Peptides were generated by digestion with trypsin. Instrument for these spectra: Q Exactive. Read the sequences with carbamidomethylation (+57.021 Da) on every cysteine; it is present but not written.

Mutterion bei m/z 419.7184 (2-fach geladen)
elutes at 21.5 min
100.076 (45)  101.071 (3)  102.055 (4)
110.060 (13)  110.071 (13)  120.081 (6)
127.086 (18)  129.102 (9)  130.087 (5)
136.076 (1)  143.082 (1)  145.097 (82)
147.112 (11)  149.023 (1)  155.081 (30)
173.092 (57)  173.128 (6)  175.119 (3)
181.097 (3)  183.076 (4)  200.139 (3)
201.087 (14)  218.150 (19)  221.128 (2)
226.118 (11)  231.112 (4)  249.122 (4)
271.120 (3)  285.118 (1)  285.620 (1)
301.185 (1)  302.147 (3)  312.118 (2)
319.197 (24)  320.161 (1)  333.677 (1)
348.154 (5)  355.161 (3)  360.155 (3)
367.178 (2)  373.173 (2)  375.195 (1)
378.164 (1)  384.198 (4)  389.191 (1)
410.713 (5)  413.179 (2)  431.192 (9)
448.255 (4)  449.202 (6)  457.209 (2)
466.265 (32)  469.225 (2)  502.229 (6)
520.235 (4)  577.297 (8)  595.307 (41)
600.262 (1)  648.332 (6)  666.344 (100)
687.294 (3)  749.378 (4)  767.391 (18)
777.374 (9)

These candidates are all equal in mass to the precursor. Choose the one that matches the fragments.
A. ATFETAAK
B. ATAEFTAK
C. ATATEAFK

ATAEFTAK, listed as B. b and y ion matches: 9 for A, 12 for B and 7 for C.

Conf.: high, 99%
Ions assigned:
666.344,y6
145.097,a2
173.092,b2
595.307,y5
466.265,y4
155.081,b2-H2O
319.197,y3
218.150,y2
767.391,y7
201.087,internal AE
147.112,y1
226.118,b3-H2O
129.102,y1-H2O
577.297,y5-H2O
449.202,internal TAEF
648.332,y6-H2O
120.081,imm. F
502.229,b5-H2O
348.154,internal AEF
410.713,precursor-H2O^2
130.087,y1-NH3
249.122,internal FT
183.076,internal AE-H2O
448.255,y4-H2O
384.198,y7^2
102.055,imm. E
231.112,internal FT-H2O
749.378,y7-H2O
520.235,b5
360.155,internal EFT-H2O
200.139,y2-H2O
302.147,internal FTA-H2O
355.161,b4-H2O
373.173,b4
221.128,internal FT-CO
301.185,y3-H2O
320.161,internal FTA
375.195,y7-H2O^2
378.164,internal EFT
333.677,y6^2